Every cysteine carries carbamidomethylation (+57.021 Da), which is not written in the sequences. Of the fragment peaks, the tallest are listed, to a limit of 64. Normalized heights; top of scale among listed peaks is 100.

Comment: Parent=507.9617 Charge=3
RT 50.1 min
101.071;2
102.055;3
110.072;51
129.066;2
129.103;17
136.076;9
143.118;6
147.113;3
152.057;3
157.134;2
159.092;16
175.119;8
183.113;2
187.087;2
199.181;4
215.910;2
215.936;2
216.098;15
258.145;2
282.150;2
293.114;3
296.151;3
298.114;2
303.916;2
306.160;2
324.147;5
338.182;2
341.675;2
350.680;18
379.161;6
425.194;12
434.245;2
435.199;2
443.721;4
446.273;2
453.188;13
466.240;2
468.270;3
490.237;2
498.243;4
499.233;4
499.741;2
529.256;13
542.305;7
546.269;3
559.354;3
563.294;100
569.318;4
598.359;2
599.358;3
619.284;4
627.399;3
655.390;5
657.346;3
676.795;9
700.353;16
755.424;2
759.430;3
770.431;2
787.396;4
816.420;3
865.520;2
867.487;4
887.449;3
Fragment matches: 529.256 (y4), 175.119 (y1), 542.305 (b5), 655.390 (b6), 867.487 (y7), 657.346 (y5), 865.520 (b8), 770.431 (y6), 434.245 (y7 2+)
What it could be:
1) RIGTNLPLKPCPR (90%)
Error: +1.5 ppm
Share of listed intensity explained: 10%
Measured neutral mass: 1520.863 Da

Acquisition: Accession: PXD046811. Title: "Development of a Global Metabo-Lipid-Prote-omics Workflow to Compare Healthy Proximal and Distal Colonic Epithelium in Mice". Species: Mus musculus. Sample conditions: genotype: wild type; health: healthy. Proteolysis was carried out with trypsin. The instrument in this experiment was Q Exactive HF-X; ions were fragmented by HCD.